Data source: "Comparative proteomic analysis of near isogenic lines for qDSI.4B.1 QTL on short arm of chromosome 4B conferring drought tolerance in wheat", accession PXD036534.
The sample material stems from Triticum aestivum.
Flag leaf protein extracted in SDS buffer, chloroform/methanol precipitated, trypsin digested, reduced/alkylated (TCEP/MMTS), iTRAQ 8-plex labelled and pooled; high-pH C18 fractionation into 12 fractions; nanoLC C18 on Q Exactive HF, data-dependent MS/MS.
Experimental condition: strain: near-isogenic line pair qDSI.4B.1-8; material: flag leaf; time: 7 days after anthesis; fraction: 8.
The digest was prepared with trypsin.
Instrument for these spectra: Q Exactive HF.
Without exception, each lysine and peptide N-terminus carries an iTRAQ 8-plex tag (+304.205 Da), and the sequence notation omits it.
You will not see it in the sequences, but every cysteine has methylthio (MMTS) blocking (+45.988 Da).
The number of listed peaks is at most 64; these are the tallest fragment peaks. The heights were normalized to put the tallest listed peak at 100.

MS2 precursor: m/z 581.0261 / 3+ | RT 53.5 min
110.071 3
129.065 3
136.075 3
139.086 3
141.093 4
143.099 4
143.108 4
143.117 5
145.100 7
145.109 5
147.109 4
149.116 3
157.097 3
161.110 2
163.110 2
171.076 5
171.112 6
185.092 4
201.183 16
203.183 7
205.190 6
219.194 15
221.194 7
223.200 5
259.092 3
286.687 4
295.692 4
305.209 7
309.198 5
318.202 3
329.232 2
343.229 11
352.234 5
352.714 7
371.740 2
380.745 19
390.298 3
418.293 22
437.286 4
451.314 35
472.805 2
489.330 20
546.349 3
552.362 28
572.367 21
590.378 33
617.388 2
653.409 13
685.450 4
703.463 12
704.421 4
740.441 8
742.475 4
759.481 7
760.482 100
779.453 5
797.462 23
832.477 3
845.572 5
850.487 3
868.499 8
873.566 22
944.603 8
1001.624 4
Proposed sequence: LATLGLAGSTTK
How sure: very strong
Formula: C63[13C]14H137N19[15N]2O23 | Precursor mass error: -2.4 ppm | Share of listed intensity explained: 67% | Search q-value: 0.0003 | Observed mass: 1740.056 Da | Residues the ladder does not order: none
Assignments:
| m/z | ion |
|---|---|
| 451.314 | y_1 |
| 552.362 | y_2 |
| 653.409 | y_3 |
| 740.441 | y_4 |
| 797.462 | y_5 |
| 868.499 | y_6 |
| 418.293 | b_1 |
| 489.330 | b_2 |
| 590.378 | b_3 |
| 703.463 | b_4 |
| 760.482 | b_5 |
| 873.566 | b_6 |
| 944.603 | b_7 |
| 1001.624 | b_8 |
| 318.202 | y_3-H2O++ |
| 779.453 | y_5-H2O |
| 850.487 | y_6-H2O |
| 572.367 | b_3-H2O |
| 685.450 | b_4-H2O |
| 742.475 | b_5-H2O |
| 390.298 | a_1 |
| 845.572 | a_6 |
| 129.065 | internal AG |
| 143.117 | internal LG-CO |
| 171.112 | internal LG |
| 305.209 | cleaved tag |